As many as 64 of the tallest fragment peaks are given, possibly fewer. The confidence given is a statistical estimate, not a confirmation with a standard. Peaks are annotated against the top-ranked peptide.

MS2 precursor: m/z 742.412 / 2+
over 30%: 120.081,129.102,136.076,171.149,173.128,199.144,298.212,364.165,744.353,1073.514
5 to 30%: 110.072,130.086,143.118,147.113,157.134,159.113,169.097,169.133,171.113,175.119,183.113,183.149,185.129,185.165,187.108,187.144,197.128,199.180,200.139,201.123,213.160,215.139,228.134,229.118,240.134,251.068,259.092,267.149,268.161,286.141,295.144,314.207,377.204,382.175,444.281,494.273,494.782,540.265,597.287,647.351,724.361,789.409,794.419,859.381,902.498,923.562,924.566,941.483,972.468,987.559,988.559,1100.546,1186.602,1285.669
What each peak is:
147.11  y1
377.20  y3
540.27  y4
597.29  y5
744.35  y6
859.38  y7
972.47  y8
1073.51  y9
1186.60  y10
1285.67  y11
199.14  b2
298.21  b3
129.10  y1-H2O
130.09  y1-NH3
364.17  y6-NH3^2+
171.15  a2
185.17  int VL-CO
187.14  int LT-CO
197.13  int LT-H2O
201.12  int LD-CO
213.16  int VL
215.14  int LT
229.12  int LD
314.21  int VLT
120.08  imm(F)
136.08  imm(Y)
First choice: VVVLTLDFGYTEK
Probability correct: 90%
Lower-ranked matches: none
Monoisotopic mass: 1482.7970 Da
Bonds covered: 10 of 12
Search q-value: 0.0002
Source protein: Uncharacterized protein (pdam_00015710, A0A3M6TVH5)
Residues: 288-300

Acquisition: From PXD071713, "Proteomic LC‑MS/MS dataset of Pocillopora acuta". The sample under study is from Pocillopora acuta. Experimental condition: material: whole larvae (pool of 10); time: planula larva. Digestion: trypsin. Fragmentation: HCD; instrument: Q Exactive HF.